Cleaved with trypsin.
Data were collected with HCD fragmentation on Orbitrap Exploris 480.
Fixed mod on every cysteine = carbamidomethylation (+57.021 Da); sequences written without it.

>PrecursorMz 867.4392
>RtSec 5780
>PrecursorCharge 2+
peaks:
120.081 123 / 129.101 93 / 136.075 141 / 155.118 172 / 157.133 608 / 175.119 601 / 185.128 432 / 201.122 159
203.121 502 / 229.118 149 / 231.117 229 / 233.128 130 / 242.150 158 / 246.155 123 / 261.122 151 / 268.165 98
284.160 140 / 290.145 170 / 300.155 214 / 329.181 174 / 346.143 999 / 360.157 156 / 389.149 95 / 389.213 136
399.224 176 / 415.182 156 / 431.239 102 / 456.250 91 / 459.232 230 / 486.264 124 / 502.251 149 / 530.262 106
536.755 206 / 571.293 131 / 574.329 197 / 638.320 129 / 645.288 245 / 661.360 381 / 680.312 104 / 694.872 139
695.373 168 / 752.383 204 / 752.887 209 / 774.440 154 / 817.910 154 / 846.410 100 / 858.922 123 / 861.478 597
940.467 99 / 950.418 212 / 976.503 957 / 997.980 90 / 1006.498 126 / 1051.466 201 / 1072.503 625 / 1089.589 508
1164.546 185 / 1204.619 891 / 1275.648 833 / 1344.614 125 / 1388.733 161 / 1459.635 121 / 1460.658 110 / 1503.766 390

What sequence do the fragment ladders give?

The 2+ precursor at m/z 867.4392 corresponds to a neutral mass of 1732.864 Da.

y series, C-terminal end first, starting from the mass of water plus a proton (19.018):
y1 175.119: +156.101 = R
y2 290.145: +115.026 = D
y3 389.213: +99.068 = V
y5 574.329: +185.116 = tentatively G + K, order unknown
y6 661.360: +87.031 = S
y7 774.440: +113.080 = L/I
y8 861.478: +87.038 = S
y9 976.503: +115.025 = D
y10 1089.589: +113.086 = L/I
y11 1204.619: +115.030 = D
y12 1275.648: +71.029 = A
y13 1388.733: +113.085 = L/I
y14 1503.766: +115.033 = D
Last y ion to MH+: 230.11 = tentatively E + T, or M + V, order unknown

b series, read from the N-terminus, starting from a proton (1.007):
b2 231.117: +230.110 = tentatively E + T, or M + V, order unknown
b3 346.143: +115.026 = D
b4 459.232: +113.089 = L/I
b5 530.262: +71.030 = A
b6 645.288: +115.026 = D

Partial sequence: [gap 230.110]DLADLDSLS[gap 185.116]VDR. I and L are not distinguished.

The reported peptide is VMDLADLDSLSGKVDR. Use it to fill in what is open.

230.110 = VM (calculated 230.109)
185.116 = GK (calculated 185.116)
Whole peptide: calculated 1732.867 Da, measured 1732.864.

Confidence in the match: very strong
Labelled peaks:
int LA-CO 157.133
y1 175.119
int LA 185.128
int SL 201.122
a2 203.121
int DL 229.118
b2 231.117
y2 290.145
int DLA 300.155
b3 346.143
int MDL 360.157
y3 389.213
int DLAD 415.182
y8++ 431.239
b4 459.232
b5 530.262
y5 574.329
b6 645.288
y6 661.360
y13++ 694.872
y13++ 13C 695.373
y14++ 752.383
y14++ 13C 752.887
y7 774.440
y15++ 817.910
parent-NH3++ 858.922
y8 861.478
y9 976.503
y10 1089.589
y11 1204.619
y12 1275.648
y13 1388.733
y14 1503.766